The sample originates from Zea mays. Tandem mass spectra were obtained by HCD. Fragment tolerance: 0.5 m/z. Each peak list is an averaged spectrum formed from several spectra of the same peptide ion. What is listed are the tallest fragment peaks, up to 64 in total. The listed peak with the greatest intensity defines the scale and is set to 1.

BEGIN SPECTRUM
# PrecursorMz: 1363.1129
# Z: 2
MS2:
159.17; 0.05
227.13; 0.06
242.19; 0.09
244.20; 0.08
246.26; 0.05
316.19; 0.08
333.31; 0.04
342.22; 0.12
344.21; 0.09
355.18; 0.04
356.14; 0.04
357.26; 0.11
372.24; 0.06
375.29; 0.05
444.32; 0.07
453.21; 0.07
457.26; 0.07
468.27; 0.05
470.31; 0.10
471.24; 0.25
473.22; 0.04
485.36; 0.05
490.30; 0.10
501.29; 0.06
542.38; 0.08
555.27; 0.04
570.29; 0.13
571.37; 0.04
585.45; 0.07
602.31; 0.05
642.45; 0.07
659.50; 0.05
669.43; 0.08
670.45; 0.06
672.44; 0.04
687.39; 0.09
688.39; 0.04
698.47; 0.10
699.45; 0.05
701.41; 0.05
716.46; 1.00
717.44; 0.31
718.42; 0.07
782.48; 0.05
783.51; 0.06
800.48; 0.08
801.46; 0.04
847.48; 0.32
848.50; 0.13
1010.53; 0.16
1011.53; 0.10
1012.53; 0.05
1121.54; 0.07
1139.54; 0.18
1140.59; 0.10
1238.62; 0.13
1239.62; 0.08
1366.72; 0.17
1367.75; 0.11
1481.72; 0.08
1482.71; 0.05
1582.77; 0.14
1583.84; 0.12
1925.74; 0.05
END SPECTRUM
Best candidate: SDLQGWLDDITDGAVEYMPEDEVK
Estimated confidence: 0.99
Modifications: none
Molecular formula: C118H177N27O45S
Monoisotopic mass: 2724.2113 Da
Assignments:
mz,ion
246.26,y(2)
375.29,y(3)
490.30,y(4)
716.46,y(6)
847.48,y(7)
1010.53,y(8)
1139.54,y(9)
1238.62,y(10)
1366.72,y(12)
1481.72,y(13)
1582.77,y(14)
316.19,b(3)
444.32,b(4)
501.29,b(5)
687.39,b(6)
800.48,b(7)
357.26,y(3)-H2O
602.31,y(5)-NH3
698.47,y(6)-H2O
1121.54,y(9)-H2O
669.43,b(6)-H2O
782.48,b(7)-H2O
783.51,b(7)-NH3
659.50,a(6)
159.17,immonium W
688.39,b(6) 13C
717.44,y(6) 13C
801.46,b(7) 13C
1011.53,y(8) 13C
1140.59,y(9) 13C
1239.62,y(10) 13C
1367.75,y(12) 13C
1482.71,y(13) 13C
1583.84,y(14) 13C